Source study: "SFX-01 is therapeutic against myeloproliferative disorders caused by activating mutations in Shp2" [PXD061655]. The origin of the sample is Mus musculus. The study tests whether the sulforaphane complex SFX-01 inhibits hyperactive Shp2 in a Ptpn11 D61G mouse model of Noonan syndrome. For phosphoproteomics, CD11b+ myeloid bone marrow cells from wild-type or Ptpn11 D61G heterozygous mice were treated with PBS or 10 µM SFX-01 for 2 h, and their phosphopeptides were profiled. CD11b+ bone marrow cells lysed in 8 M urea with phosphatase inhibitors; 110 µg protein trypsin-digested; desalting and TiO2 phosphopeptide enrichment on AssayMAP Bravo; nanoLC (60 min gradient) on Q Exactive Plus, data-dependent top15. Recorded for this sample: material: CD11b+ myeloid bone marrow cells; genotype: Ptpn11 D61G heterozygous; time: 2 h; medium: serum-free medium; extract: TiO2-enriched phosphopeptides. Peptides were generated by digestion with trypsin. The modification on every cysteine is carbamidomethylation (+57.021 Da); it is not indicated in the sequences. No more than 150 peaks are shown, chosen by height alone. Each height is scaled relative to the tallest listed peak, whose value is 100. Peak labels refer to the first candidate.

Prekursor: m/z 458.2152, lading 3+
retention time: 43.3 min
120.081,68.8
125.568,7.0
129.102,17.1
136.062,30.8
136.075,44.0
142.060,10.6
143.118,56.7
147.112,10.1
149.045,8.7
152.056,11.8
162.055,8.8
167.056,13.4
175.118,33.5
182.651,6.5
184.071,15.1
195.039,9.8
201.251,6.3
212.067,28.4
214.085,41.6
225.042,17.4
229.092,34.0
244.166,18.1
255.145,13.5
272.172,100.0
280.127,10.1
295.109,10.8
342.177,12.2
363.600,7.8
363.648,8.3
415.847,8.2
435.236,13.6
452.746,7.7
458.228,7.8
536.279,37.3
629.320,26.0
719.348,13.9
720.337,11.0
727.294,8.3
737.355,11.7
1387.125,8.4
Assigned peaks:
175.118  y(1) +R
272.172  y(2) +P
435.236  y(3) +Y
536.279  y(4) +T
737.355  y(6) +SN
229.092  b(2) +NN
342.177  b(3) +I
255.145  y(2)-NH3
719.348  y(6)-H2O
720.337  y(6)-NH3
212.067  b(2)-NH3
295.109  internal FM(ox)
120.081  immonium F
136.075  immonium Y
Proposed sequence: NNIFM(ox)SNTYPR
Estimated confidence: 0.99
Other contenders: n/a
Modifications: oxidation on M5
Elemental formula: C59H89N17O19S
Calculated mass: 1371.6241 Da
Cleavages seen: 7 of 10
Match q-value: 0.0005
Protein match: Myeloperoxidase (Mpo, P11247)
Location: 689-699
Organism: Mus musculus
Neutral mass: 1371.624 Da
Order not fixed by the main ion series: F4-M5, S6-N7